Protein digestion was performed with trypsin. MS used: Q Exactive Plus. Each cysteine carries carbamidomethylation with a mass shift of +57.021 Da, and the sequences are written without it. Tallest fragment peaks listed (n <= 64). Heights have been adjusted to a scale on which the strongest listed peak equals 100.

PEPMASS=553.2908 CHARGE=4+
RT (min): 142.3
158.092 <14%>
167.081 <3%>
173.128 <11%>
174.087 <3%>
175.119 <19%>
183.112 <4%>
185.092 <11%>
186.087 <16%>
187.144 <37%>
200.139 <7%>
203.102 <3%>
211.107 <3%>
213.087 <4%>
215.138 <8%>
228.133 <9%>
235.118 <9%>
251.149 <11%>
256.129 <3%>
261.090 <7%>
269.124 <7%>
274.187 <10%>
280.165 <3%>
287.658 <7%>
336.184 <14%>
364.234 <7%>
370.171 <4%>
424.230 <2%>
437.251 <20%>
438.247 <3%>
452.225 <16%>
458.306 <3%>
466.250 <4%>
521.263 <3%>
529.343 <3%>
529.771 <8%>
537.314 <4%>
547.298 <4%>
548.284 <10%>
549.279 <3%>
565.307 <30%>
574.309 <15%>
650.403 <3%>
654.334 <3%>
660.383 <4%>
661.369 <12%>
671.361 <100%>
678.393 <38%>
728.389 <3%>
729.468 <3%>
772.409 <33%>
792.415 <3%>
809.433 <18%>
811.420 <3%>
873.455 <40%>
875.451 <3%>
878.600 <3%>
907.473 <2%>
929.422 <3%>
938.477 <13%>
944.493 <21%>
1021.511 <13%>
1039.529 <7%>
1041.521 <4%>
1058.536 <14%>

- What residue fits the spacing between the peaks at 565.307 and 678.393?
  The interval measures 113.086 and matches leucine or isoleucine (L/I), residue mass 113.084.

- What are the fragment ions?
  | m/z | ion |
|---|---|
| 158.092 | y1-17 |
| 174.087 | a2 |
| 175.119 | y1 |
| 185.092 | internal-TT-18 |
| 186.087 | internal-NA |
| 187.144 | internal-TL-28 |
| 200.139 | internal-LN-28 |
| 203.102 | internal-TT |
| 215.138 | internal-TL |
| 228.133 | internal-LN |
| 235.118 | internal-PH |
| 251.149 | internal-LH |
| 261.090 | internal-ME |
| 274.187 | y2 |
| 287.658 | y4(2+) |
| 336.184 | y5(2+) |
| 364.234 | internal-LHL |
| 424.230 | a4 |
| 437.251 | y3 |
| 452.225 | b4 |
| 521.263 | y9-17(2+) |
| 529.771 | y9(2+) |
| 537.314 | a5 |
| 547.298 | b5-18 |
| 548.284 | b5-17 |
| 549.279 | y14(3+) |
| 565.307 | b5 |
| 574.309 | y4 |
| 654.334 | y5-17 |
| 660.383 | b6-18 |
| 661.369 | b6-17 |
| 671.361 | y5 |
| 678.393 | b6 |
| 772.409 | y6 |
| 809.433 | b7 |
| 873.455 | y7 |
| 938.477 | b8 |
| 944.493 | y8 |
| 1021.511 | b9-18 |
| 1039.529 | b9 |
| 1058.536 | y9 |

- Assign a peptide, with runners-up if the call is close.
  1. NSLHLLMETLNATTPHYVR (high)

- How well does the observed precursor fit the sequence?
  With a calculated m/z of 553.2901, the error comes to +1.2 ppm.